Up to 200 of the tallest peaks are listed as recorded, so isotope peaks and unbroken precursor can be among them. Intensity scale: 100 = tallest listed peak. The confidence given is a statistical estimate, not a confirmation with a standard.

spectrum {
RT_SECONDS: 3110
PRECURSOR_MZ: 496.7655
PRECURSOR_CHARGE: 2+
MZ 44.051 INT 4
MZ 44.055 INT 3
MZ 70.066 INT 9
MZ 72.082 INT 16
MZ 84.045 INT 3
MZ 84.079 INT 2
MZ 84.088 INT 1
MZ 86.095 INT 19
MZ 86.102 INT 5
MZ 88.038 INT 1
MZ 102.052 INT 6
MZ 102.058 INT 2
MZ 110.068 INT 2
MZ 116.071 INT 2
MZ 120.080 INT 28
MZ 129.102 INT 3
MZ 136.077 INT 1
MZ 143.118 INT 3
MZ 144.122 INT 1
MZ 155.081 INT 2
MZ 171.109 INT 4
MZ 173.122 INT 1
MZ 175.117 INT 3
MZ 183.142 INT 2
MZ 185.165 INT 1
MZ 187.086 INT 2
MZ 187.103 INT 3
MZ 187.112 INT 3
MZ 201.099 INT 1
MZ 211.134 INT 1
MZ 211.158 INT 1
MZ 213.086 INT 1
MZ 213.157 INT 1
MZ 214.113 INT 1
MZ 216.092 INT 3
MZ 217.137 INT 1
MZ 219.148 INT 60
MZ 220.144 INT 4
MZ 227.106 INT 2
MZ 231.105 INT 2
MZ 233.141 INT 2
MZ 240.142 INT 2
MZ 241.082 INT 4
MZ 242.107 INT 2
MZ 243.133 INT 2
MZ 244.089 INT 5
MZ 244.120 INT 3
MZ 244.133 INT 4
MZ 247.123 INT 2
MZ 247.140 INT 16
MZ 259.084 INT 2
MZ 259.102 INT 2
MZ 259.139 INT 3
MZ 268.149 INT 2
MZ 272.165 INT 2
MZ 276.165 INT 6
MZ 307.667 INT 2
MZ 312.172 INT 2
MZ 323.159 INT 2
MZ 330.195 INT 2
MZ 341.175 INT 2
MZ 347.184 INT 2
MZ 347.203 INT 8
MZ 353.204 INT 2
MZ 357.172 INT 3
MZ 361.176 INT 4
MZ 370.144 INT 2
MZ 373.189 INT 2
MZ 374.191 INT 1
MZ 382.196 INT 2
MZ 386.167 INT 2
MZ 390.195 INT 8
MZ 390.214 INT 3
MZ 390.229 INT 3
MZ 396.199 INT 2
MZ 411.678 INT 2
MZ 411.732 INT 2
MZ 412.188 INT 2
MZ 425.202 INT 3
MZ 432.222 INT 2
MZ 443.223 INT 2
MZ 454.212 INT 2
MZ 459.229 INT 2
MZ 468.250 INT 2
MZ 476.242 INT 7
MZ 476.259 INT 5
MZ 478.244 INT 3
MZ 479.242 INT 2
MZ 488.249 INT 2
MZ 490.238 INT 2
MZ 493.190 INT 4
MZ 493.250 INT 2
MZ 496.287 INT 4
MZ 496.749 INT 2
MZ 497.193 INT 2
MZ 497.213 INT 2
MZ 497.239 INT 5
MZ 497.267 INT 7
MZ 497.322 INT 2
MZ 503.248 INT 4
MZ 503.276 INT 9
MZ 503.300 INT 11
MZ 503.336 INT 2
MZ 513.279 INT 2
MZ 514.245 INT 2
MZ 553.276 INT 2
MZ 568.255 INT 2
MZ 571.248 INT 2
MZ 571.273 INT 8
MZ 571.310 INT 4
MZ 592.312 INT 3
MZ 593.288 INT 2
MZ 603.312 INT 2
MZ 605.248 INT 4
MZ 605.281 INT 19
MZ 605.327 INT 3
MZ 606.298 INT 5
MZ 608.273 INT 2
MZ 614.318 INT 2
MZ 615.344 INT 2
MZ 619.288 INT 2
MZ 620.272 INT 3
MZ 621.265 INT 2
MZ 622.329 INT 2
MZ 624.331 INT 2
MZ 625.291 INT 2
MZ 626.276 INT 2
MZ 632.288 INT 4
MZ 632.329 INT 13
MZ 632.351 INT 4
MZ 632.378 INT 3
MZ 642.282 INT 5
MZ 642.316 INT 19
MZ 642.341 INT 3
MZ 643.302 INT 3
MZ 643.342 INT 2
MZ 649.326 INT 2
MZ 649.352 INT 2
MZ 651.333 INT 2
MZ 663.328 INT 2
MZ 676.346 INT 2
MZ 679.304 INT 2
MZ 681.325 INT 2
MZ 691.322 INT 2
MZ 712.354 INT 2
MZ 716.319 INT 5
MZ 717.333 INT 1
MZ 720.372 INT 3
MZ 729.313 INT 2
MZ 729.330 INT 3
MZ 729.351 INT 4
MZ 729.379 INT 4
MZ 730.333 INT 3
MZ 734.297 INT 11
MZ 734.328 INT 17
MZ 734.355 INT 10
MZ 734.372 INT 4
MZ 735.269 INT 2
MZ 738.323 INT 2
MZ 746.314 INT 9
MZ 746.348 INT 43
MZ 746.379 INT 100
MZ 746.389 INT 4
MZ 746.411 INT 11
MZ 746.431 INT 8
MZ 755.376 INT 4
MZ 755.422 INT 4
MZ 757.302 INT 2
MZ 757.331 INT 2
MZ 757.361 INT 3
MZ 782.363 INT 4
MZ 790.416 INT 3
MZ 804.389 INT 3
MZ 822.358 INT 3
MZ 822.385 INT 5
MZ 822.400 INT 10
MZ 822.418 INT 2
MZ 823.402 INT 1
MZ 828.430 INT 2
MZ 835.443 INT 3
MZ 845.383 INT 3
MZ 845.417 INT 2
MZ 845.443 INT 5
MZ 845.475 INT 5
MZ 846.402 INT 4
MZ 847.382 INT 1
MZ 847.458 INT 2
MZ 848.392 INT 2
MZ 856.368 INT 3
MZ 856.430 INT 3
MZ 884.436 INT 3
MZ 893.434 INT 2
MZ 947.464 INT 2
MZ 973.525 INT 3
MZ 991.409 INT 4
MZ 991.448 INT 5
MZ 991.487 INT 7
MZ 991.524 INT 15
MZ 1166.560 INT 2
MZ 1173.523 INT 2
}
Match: FVNELNTR (near certain, 99%)
Modified residues: none; Calculated monoisotopic mass: 991.5087 Da; Backbone bonds with an ion: 7 of 7; Protein match: Flavocytochrome c (Lreu_1530, A5VLQ1); Position in protein: 286-293; Neutral mass: 991.516 Da; Order not fixed by the main ion series: none
Ions assigned: 175.12 y1; 276.17 y2; 390.21 y3; 503.30 y4; 632.33 y5; 746.38 y6; 845.44 y7; 247.14 b2; 361.18 b3; 490.24 b4; 603.31 b5; 717.33 b6; 259.14 y2-NH3; 373.19 y3-NH3; 614.32 y5-H2O; 307.67 y5-H2O^2; 729.35 y6-NH3; 828.43 y7-NH3; 219.15 a2; 488.25 prec-NH3^2; 357.17 int NEL; 72.08 immonium V; 84.05 immonium E-H2O; 86.10 immonium L/I; 102.05 immonium E; 120.08 immonium F

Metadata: Cells removed by repeated centrifugation and 0.45 µm filtration; vesicles pelleted by ultracentrifugation. Pellets lysed by pressure in n-propanol/ammonium bicarbonate; pressure-cycling trypsin digestion; C18 nano-LC 180 min gradient, TripleTOF 5600 data-dependent MS/MS. Protease: trypsin. The measurements were made on TripleTOF 5600.